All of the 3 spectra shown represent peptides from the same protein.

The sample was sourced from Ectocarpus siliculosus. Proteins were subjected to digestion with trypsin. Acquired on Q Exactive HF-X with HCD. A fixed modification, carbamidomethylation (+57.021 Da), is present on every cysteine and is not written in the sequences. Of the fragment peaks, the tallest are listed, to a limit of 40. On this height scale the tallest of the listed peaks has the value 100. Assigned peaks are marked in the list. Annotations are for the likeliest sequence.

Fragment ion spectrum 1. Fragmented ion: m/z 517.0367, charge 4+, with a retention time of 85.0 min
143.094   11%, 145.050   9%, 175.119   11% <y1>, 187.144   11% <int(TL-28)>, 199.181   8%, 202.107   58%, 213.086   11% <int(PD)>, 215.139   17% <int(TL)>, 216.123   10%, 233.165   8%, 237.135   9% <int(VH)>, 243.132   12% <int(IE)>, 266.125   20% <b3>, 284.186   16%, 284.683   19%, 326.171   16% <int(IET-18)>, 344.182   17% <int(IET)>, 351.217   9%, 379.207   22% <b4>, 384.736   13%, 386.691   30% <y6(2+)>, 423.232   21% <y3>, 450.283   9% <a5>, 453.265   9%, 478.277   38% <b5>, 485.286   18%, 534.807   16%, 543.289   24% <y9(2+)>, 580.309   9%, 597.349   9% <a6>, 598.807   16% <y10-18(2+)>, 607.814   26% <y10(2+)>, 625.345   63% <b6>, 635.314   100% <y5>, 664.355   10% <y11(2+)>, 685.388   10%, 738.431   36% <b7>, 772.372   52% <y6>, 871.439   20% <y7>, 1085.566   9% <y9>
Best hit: AGHLVFIIETLVHPDFTR, 0.99

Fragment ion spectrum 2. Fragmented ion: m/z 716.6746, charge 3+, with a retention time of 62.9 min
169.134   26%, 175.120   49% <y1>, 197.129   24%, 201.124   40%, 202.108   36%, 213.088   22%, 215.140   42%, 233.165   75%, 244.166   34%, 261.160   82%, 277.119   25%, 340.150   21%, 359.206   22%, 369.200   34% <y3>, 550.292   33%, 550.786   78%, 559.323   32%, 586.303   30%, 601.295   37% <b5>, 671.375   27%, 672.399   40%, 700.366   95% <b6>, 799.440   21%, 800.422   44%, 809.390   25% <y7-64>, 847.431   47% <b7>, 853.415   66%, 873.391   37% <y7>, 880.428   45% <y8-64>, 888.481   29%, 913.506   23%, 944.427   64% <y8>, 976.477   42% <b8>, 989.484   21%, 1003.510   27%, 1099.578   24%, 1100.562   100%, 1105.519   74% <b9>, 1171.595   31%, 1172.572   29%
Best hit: DRDTIVFEEVADEM(+15.99)IGHR, 0.99

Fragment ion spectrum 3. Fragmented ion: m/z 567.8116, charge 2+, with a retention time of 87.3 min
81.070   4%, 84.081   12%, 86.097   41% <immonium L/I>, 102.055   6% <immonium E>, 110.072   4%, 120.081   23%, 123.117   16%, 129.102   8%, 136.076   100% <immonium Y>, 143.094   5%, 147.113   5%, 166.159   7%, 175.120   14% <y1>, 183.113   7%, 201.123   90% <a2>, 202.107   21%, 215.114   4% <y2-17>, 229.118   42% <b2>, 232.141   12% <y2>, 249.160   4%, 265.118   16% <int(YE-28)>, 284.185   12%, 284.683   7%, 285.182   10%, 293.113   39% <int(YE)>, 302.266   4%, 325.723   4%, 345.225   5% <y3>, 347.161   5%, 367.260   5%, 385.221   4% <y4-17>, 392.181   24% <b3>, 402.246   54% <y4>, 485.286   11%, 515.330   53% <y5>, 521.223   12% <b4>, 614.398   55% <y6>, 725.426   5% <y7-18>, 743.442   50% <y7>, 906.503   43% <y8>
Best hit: DLYEVLGLGR, 0.99

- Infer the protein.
  Heat shock protein 40 (Hsp, D7G5P1).

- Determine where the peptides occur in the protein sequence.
  DLYEVLGLGR (59-68), DRDTIVFEEVADEMIGHR (266-283), AGHLVFIIETLVHPDFTR (284-301).

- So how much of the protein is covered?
  Covered residues: 46/405 (11%).